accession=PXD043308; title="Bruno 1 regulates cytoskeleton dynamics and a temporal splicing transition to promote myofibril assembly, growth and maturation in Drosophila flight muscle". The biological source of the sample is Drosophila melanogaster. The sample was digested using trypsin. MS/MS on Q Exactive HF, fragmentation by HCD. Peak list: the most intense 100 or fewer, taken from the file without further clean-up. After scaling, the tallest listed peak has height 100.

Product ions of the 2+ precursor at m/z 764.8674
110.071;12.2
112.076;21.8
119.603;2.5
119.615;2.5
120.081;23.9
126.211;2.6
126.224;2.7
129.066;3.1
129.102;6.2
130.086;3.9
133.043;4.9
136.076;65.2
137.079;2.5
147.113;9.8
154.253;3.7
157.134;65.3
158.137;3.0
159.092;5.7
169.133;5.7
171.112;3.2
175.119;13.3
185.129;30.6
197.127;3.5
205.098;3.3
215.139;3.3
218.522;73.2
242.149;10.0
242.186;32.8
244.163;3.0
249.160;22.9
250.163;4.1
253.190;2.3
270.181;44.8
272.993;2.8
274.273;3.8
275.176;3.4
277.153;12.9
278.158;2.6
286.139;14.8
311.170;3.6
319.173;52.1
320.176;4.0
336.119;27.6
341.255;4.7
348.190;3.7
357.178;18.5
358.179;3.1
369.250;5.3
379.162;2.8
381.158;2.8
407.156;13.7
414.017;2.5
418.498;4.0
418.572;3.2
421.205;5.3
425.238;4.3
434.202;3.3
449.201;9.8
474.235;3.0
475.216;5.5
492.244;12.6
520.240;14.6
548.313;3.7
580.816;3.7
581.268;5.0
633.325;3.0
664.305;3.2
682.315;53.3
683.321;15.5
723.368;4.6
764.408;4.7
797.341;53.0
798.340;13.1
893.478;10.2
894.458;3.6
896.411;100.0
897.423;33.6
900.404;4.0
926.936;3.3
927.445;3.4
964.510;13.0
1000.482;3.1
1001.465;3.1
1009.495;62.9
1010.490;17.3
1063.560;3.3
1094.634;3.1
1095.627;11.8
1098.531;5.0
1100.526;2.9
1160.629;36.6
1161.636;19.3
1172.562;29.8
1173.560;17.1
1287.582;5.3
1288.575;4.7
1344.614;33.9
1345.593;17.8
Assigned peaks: y1+ = 175.119; y3+ = 319.173; y4+ = 434.202; y5+ = 581.268; y6+ = 682.315; y7+ = 797.341; y8+ = 896.411; y9+ = 1009.495; y10+ = 1172.562; y11+ = 1287.582; y12+ = 1344.614; b2+ = 185.129; b3+ = 242.149; b4+ = 357.178; b5+ = 520.240; b6+ = 633.325; y6-H2O+ = 664.305; a2+ = 157.134; a5+ = 492.244; int(LG) = 171.112; int(YI-CO) = 249.160; int(YI) = 277.153; int(LGD) = 286.139; int(GDY) = 336.119; int(FDGS) = 407.156; int(LGDY) = 449.201; Imm-F = 120.081; Imm-Y = 136.076; Imm-Y isotope = 137.079; a2+ isotope = 158.137; int(YI-CO) isotope = 250.163; int(YI) isotope = 278.158; y3+ isotope = 320.176; b4+ isotope = 358.179; y6+ isotope = 683.321; y7+ isotope = 798.340; y9+ isotope = 1010.490; y10+ isotope = 1173.560; y11+ isotope = 1288.575
Candidate: ALGDYIVDTFDGSR
Match probability: 99%
Modified residues: none | Formula: C67H101N17O24 | Calculated monoisotopic mass: 1527.7205 Da | Explained intensity: 63% | Bonds covered: 11 of 13 | Neutral mass: 1527.720 Da | Residues the ladder does not order: A1-L2, G12-S13